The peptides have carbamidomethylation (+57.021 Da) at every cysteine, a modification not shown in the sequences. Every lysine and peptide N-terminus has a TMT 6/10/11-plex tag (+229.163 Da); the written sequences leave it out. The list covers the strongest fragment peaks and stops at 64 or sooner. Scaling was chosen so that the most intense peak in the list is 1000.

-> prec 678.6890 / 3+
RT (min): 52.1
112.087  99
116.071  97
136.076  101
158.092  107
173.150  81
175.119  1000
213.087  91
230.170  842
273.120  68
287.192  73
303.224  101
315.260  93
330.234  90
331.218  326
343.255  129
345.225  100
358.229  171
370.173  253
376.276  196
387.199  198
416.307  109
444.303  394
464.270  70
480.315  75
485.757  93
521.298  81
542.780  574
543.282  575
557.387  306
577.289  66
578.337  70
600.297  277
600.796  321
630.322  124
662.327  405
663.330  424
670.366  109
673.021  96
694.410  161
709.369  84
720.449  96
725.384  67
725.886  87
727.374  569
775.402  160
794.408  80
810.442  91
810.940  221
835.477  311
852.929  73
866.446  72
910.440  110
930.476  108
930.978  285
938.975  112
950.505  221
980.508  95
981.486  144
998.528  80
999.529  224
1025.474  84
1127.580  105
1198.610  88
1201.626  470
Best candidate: TIIYDN(deam)SNRPSGVPDR, probability 99%
Mods: deamidation on N6; Molecular formula: C84[13C]4H141N24[15N]O30; Theoretical neutral mass: 2033.0381 Da; Mass error: +3.5 ppm; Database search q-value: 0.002; Species: Felis catus; Observed mass: 2033.045 Da; Stretches of unproven order: S7-R9, S11-V13, P14-D15
Fragment assignments:
175.119 → y1
230.170 → tag ion
543.282 → y10^2+ isotope
542.780 → y10^2+
727.374 → y7
444.303 → b2
331.218 → b1
600.796 → y11^2+ isotope
835.477 → b5
557.387 → b3
600.297 → y11^2+
370.173 → y3-17
950.505 → b6
387.199 → y3
630.322 → y6
416.307 → a2
930.476 → b15^2+
158.092 → y1-17
136.076 → imm(Y)
303.224 → a1
112.087 → imm(R-17)
720.449 → b4
213.087 → internal PD
709.369 → y7-18
866.446 → y8-17
273.120 → y2-17

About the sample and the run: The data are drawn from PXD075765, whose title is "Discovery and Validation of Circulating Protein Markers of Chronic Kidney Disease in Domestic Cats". Species sampled: Felis catus. The study sought serum protein biomarkers for early detection of chronic kidney disease in domestic cats. Serum from cats with chronic kidney disease and healthy control cats was profiled by shotgun proteomics in two independent cohorts. Cleavage enzyme: trypsin. Instrument = Orbitrap Fusion Lumos.